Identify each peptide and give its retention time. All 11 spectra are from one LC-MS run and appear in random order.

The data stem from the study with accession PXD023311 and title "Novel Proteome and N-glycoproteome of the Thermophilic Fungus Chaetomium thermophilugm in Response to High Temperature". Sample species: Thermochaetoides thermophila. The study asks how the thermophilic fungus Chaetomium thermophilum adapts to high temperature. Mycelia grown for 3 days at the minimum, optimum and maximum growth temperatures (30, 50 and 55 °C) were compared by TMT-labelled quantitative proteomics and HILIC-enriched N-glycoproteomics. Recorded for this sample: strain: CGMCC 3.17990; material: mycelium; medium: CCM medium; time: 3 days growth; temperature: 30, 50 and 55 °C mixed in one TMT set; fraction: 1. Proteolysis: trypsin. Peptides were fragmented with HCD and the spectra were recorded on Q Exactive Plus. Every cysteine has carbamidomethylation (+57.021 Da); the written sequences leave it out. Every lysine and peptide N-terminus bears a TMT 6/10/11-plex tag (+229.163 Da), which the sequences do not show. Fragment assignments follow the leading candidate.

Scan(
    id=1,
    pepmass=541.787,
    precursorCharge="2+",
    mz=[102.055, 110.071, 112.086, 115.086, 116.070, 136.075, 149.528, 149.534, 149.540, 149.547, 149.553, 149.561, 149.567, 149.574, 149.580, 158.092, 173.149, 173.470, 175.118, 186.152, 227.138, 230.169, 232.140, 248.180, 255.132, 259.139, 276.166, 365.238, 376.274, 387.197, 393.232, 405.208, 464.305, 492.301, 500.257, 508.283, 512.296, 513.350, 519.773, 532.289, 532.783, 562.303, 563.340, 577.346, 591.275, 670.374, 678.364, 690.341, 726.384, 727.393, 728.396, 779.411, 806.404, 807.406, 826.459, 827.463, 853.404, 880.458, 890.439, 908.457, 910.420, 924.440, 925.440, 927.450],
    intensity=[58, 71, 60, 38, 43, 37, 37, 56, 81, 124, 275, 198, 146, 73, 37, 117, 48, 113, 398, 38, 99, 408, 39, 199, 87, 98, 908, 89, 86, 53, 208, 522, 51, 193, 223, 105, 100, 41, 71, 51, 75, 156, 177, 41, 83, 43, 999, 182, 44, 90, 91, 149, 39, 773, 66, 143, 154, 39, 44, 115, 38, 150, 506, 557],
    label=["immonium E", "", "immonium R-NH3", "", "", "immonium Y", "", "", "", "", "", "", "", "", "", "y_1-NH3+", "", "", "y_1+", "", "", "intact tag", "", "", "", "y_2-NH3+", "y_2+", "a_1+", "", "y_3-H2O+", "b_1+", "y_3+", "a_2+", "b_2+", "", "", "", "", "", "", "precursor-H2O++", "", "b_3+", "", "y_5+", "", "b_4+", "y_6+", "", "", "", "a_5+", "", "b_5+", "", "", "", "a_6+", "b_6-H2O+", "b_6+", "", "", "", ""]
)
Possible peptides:
1. YVADETR, probability 0.99
Recorded at 10.2 min

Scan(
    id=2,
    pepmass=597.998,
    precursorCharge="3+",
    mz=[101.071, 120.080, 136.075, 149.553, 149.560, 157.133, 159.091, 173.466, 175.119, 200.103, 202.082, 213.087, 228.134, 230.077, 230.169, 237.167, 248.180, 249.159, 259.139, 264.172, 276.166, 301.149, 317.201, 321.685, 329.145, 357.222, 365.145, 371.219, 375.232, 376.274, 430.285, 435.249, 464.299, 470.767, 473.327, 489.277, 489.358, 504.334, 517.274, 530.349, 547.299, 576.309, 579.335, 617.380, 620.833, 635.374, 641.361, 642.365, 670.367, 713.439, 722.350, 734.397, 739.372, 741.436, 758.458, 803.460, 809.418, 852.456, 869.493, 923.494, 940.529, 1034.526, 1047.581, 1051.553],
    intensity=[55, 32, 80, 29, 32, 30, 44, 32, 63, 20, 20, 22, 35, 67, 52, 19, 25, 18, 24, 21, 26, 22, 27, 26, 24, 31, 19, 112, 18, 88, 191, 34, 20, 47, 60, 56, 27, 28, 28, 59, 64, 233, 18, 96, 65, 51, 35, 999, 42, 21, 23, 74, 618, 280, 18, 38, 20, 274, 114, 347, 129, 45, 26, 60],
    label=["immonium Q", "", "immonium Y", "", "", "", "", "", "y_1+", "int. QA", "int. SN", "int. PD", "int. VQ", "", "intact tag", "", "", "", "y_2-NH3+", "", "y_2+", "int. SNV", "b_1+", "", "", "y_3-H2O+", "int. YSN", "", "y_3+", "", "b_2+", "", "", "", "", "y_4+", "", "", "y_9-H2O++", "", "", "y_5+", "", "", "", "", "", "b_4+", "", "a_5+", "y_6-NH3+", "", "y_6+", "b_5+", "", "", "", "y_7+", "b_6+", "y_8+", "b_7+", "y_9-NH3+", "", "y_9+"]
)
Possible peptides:
1. SLPDVQAIYSNVTR, probability 0.99
Recorded at 29.0 min

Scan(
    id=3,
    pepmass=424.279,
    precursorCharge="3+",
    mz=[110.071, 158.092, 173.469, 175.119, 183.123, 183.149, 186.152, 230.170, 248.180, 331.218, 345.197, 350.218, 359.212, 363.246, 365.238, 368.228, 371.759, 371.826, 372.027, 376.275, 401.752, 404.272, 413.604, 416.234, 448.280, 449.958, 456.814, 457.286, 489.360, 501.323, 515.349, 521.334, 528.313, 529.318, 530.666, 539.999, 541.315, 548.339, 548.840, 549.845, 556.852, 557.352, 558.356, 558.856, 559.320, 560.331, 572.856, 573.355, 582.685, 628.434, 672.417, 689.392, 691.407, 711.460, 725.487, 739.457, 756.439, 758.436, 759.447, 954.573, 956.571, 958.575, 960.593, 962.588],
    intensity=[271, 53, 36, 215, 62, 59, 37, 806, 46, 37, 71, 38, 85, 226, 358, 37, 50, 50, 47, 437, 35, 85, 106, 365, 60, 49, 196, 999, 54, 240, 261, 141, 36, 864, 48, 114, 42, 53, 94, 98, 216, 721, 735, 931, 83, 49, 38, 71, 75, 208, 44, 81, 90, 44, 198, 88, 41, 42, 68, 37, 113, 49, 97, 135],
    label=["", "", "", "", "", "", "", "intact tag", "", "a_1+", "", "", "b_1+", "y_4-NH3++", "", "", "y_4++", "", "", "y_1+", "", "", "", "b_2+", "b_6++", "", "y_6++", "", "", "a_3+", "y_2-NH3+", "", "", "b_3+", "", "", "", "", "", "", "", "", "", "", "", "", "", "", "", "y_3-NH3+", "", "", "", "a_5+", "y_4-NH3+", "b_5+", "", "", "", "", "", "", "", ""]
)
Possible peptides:
1. EGLPLRK, probability 0.95
Recorded at 14.7 min

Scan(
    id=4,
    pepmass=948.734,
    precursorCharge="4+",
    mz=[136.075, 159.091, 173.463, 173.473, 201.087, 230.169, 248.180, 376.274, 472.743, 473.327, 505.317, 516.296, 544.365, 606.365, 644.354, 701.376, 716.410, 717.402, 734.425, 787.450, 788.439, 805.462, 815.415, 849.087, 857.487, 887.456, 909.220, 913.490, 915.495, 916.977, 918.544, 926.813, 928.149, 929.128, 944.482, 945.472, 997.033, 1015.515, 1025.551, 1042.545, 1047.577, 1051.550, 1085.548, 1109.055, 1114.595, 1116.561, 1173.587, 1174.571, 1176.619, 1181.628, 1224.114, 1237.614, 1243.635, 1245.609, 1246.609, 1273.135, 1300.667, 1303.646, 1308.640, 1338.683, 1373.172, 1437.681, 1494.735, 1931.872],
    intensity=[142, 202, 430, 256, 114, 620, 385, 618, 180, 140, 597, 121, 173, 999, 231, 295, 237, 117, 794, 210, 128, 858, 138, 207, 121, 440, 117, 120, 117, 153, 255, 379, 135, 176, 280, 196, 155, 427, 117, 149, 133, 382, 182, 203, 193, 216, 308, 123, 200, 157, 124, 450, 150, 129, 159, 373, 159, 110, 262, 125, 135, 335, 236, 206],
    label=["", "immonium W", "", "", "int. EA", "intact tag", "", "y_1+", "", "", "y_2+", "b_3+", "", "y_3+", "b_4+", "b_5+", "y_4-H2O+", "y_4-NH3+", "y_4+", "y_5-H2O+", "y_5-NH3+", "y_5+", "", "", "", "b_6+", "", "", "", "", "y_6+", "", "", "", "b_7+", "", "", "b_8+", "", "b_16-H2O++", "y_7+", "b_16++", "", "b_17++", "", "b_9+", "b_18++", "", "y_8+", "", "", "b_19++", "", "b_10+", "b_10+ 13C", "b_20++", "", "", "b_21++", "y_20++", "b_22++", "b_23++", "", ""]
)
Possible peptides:
1. QASQGWGATEGEAELKDEQAAEEIAQTEK, probability 0.99
Recorded at 26.4 min

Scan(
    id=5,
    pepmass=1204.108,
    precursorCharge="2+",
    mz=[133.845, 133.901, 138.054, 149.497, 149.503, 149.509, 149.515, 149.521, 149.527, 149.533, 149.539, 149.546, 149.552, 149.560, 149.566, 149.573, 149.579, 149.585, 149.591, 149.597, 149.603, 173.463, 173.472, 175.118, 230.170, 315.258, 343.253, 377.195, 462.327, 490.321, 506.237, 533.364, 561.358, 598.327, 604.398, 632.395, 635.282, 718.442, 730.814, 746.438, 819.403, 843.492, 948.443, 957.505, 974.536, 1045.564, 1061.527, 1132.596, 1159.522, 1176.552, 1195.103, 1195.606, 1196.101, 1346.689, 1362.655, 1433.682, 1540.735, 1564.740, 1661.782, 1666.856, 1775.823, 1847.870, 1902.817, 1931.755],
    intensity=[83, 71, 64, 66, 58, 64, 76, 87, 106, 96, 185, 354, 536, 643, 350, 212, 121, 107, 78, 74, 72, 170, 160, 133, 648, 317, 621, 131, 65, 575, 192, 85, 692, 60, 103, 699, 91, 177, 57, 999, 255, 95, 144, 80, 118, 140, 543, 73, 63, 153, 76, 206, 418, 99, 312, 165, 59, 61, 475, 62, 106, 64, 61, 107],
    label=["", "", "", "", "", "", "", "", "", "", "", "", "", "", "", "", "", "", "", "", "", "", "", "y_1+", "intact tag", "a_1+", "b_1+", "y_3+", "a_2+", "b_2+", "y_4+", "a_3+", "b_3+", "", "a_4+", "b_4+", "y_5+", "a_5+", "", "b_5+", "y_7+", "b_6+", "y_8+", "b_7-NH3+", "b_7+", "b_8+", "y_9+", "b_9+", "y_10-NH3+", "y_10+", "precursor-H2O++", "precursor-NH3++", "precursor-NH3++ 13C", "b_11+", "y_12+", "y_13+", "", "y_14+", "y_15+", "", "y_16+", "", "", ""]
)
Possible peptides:
1. IFAANPMASVDIEAIEEAMR, probability 0.99
Recorded at 36.1 min

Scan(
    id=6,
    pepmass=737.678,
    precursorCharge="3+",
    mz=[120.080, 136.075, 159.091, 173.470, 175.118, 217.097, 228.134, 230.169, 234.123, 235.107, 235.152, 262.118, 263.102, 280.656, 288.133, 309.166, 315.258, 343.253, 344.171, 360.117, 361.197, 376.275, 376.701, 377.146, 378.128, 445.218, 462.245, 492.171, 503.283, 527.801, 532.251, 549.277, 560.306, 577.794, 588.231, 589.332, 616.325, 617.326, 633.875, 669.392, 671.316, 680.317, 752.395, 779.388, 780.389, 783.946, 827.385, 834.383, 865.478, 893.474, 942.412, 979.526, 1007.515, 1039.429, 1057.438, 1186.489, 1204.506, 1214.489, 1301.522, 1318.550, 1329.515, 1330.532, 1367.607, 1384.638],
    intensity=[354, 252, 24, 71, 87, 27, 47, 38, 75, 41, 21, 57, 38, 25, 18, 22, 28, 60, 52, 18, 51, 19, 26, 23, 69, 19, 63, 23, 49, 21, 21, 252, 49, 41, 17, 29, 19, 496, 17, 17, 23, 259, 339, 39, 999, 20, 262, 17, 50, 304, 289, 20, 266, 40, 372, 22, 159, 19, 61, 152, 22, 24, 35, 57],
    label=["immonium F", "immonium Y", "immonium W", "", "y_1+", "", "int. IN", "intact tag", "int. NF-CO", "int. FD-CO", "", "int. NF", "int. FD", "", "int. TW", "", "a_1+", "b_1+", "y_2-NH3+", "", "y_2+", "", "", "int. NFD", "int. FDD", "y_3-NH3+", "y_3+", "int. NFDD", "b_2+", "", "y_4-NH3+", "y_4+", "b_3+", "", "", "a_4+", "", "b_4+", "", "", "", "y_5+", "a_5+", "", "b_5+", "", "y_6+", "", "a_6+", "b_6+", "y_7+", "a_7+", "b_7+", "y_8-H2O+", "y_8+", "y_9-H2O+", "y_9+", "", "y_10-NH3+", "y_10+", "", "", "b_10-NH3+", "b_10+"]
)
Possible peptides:
1. ICGGYINFDDFMSTWR, probability 0.99
Recorded at 35.0 min

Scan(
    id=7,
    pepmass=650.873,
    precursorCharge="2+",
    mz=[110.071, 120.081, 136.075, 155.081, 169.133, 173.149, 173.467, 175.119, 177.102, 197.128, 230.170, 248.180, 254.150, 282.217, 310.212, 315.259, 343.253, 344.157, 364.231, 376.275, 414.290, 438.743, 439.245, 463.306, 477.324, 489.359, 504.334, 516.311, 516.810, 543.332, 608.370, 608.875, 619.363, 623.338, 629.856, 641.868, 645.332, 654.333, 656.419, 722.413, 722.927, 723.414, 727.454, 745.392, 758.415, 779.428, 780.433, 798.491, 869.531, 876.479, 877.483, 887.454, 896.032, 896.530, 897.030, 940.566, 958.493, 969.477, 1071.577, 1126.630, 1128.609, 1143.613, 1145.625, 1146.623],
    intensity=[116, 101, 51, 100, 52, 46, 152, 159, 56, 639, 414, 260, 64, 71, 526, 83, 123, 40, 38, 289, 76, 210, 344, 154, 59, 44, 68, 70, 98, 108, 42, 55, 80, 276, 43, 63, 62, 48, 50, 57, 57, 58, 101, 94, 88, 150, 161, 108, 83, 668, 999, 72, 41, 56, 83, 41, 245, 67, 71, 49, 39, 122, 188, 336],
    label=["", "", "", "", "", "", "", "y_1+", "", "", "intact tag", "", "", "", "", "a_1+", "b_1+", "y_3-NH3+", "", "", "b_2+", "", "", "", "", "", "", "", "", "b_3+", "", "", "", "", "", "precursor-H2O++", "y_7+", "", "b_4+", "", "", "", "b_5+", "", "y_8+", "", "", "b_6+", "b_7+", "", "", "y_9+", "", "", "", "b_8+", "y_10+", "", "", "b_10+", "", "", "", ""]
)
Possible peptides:
1. LAELAAAAGER, probability 0.99
Recorded at 24.5 min

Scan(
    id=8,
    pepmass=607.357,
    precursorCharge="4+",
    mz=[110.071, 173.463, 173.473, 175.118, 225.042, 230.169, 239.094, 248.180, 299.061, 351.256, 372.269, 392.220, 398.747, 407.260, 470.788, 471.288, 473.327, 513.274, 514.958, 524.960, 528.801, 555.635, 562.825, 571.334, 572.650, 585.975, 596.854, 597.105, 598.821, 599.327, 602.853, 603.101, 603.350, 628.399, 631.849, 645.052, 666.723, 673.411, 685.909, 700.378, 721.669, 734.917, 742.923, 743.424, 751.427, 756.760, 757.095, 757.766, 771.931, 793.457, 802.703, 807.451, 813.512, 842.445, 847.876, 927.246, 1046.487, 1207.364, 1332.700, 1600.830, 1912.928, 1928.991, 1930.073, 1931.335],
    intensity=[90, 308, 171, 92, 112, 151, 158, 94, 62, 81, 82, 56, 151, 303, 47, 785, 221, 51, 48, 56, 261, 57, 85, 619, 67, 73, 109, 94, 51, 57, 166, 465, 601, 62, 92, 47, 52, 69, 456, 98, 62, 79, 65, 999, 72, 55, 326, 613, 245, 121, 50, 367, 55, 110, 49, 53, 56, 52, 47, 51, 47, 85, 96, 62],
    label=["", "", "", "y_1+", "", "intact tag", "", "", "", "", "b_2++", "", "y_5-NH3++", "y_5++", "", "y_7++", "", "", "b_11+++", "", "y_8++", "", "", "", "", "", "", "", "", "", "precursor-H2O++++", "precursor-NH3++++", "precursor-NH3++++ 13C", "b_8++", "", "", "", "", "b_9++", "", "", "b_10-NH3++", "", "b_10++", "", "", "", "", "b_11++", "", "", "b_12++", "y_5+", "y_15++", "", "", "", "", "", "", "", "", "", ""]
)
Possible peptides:
1. KRPASSAVDDGAPPSKR, probability 0.99
Recorded at 7.6 min

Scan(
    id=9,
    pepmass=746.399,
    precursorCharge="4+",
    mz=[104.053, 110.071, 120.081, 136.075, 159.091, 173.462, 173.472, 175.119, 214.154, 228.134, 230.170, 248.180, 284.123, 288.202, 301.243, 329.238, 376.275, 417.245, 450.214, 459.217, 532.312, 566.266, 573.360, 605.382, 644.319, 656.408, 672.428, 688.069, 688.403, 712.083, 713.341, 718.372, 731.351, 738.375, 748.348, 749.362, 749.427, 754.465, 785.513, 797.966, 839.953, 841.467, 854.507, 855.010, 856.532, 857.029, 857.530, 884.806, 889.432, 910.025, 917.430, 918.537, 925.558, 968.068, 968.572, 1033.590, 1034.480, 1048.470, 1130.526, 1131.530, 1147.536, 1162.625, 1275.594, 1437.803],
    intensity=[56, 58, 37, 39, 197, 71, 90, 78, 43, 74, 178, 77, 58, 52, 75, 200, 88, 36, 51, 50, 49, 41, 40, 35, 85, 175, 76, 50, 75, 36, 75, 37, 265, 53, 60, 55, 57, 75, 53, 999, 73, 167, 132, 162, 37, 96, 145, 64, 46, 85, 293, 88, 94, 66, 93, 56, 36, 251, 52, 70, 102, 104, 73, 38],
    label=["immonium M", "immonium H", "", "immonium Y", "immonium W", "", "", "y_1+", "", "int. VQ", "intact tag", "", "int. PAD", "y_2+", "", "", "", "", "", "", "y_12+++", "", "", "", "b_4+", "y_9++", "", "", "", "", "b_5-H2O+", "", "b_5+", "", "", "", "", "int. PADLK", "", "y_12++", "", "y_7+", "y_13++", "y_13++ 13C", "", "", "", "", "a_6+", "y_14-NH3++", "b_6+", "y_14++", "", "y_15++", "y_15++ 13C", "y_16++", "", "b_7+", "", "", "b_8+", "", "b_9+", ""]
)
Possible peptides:
1. ENGNSWMVQIPADLKPGHYVLR, probability 0.90
Recorded at 28.1 min

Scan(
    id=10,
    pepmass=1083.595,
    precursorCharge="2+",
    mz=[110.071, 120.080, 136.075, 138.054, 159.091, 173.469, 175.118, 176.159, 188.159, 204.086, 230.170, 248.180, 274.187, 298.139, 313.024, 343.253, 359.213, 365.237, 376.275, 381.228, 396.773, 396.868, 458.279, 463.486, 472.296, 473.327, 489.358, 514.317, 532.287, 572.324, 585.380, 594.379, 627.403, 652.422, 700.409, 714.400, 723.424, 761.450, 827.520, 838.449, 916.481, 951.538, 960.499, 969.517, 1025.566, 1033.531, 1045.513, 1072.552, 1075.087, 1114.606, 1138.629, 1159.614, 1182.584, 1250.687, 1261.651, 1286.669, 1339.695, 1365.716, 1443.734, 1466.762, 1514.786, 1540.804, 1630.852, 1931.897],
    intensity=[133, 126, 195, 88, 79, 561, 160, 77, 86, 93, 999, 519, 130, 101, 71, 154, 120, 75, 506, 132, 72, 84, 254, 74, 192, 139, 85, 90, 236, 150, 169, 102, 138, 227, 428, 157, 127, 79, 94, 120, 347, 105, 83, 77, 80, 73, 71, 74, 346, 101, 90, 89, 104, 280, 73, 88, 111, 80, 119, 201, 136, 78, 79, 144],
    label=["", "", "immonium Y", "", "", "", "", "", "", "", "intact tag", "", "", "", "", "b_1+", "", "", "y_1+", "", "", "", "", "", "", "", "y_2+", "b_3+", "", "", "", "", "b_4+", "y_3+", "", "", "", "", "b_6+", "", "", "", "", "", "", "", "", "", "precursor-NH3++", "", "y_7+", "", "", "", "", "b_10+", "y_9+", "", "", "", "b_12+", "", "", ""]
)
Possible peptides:
1. LGNISLSNEELDYLK, probability 0.90
Recorded at 31.6 min

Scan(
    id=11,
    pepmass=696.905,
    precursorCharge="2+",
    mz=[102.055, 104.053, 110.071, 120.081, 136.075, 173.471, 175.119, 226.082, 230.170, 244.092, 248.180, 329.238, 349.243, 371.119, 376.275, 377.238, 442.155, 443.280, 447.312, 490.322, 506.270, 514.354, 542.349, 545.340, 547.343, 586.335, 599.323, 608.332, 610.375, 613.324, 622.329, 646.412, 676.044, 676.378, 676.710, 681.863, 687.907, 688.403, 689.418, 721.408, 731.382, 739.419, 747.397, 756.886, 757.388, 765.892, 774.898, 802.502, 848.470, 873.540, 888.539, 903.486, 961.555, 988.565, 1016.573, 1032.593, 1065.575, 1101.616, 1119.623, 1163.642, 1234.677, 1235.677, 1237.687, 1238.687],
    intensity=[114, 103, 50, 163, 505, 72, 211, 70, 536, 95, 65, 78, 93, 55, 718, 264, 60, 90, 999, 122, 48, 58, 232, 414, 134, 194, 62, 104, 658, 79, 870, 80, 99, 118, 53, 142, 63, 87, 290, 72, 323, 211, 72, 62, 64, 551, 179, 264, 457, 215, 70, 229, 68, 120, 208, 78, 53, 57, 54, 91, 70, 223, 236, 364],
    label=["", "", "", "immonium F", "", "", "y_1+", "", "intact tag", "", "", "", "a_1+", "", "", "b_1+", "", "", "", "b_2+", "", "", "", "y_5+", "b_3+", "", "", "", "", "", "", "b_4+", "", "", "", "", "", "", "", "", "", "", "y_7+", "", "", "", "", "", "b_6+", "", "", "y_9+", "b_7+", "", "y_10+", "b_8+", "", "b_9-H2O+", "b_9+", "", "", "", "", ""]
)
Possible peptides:
1. FIGVSDLASVR, probability 0.99
Recorded at 27.6 min